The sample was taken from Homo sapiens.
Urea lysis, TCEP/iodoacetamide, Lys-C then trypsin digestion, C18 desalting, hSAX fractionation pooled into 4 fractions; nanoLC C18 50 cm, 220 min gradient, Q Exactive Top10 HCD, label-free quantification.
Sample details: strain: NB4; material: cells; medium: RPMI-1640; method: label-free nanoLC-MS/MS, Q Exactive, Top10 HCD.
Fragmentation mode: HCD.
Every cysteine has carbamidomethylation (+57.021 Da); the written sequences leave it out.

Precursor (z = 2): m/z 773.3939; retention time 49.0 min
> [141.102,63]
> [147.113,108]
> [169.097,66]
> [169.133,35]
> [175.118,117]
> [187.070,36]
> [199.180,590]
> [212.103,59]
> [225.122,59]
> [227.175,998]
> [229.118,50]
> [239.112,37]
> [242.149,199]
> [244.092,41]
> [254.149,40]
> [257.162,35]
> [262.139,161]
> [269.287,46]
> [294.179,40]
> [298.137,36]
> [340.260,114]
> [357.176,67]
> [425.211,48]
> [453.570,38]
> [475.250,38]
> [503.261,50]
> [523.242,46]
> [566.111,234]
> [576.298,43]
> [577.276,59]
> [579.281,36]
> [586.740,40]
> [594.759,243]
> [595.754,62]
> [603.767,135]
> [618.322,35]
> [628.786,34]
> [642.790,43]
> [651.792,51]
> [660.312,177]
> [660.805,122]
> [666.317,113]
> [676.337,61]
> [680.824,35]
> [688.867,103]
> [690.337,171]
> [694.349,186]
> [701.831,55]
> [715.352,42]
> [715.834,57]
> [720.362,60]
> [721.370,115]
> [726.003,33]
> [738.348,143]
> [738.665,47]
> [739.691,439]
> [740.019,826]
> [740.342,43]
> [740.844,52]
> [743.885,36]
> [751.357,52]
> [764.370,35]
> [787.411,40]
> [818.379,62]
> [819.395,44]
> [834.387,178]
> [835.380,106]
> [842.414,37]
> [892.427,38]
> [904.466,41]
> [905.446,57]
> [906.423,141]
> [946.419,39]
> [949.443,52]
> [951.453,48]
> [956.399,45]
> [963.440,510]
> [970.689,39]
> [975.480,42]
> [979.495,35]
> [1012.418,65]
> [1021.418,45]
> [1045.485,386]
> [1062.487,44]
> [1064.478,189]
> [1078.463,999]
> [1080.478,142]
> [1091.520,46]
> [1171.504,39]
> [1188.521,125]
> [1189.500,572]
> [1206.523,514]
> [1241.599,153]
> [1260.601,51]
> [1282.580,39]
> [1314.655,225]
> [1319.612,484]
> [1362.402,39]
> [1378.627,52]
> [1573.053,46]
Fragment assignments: y10 at 1078.463; b2 at 227.175; a2 at 199.180; y11-NH3 at 1189.500; y11 at 1206.523; y9 at 963.440; y12 at 1319.612; y11-H2O^2+ at 594.759; int(IQ) at 242.149; y12^2+ at 660.312; y6 at 690.337; y2 at 262.139; y8 at 906.423; y11^2+ at 603.767; y11-H2O at 1188.521; b3 at 340.260; y1 at 147.113; int(IQD) at 357.176; y12-NH3^2+ at 651.792; y7 at 819.395; y5 at 576.298; int(QD) at 244.092; y9-NH3 at 946.419; y4 at 475.250
Best candidate: ILIQDGSQ[Deamidated]NTNVDK
Confidence in the match: probable, 95%
Close rivals: none
PTMs: deamidation on Q8
Molecular formula: C64H108N18O26
Theoretical neutral mass: 1544.7682 Da
Error: +3.3 ppm
Cleavages seen: 11 of 13
Protein: Far upstream element-binding protein 2 (KHSRP, Q92945)
Residues: 268-281
Species: Homo sapiens
Observed mass: 1544.773 Da
Residues whose order the peaks leave open: N11-V12